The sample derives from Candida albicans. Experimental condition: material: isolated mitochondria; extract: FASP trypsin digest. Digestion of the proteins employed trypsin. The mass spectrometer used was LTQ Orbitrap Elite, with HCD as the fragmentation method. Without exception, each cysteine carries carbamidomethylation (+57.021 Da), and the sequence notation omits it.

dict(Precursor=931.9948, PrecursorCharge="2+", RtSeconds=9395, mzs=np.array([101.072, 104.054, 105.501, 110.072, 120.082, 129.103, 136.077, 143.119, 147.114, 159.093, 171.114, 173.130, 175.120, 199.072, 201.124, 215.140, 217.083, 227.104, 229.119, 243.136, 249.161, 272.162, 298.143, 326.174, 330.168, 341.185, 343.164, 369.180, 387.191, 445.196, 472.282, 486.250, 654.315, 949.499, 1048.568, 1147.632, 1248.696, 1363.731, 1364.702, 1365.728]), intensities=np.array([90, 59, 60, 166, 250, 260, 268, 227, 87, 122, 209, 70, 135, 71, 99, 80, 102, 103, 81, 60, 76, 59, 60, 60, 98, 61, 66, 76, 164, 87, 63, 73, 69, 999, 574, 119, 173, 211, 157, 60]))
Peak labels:
mz,ion
120.082,imm. F
143.119,a2
171.114,b2
173.130,int TV-CO
175.120,y1
199.072,int TD-H2O
201.124,int TV
215.140,int IT
217.083,int TD
229.119,int DL
272.162,b3
330.168,int ITD
369.180,b4-H2O
387.191,b4
445.196,int TDLD
949.499,y8
1048.568,y9
1147.632,y10
1248.696,y11
1363.731,y12
Candidate sequences: {"GITDLDTVVPSIFACVR": "99%"}
PTMs: only the fixed ones; Bond coverage: 9 of 16; From protein: Gcn1p (GCN1, A0A1D8PIR2); Protein positions: 2306-2322; Species: Candida albicans; Measured neutral mass: 1861.975 Da; Order not shown by the fragments: G1-I2, P10-V16